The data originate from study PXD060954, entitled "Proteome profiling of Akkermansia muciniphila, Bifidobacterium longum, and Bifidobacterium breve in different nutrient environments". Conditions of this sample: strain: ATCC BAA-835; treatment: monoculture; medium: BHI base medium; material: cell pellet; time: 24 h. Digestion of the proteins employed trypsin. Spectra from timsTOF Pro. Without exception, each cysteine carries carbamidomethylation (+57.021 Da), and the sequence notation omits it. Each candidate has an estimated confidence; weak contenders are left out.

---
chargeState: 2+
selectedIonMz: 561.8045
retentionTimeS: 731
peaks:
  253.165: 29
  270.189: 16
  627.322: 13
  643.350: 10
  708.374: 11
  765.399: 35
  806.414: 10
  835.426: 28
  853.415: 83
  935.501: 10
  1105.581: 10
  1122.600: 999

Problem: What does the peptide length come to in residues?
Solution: 9 amino acid residues.

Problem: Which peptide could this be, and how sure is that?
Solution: IRPEFYAAR, probability 0.99

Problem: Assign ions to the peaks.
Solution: 1122.60 -> precursor+ | 853.42 -> y7+ | 253.17 -> b2-NH3+ | 270.19 -> b2+ | 627.32 -> y5+ | 643.35 -> b5+ | 806.41 -> b6+

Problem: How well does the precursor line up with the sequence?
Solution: Calc. m/z 561.8064, error -3.3 ppm.

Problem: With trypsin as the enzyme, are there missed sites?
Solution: No missed sites.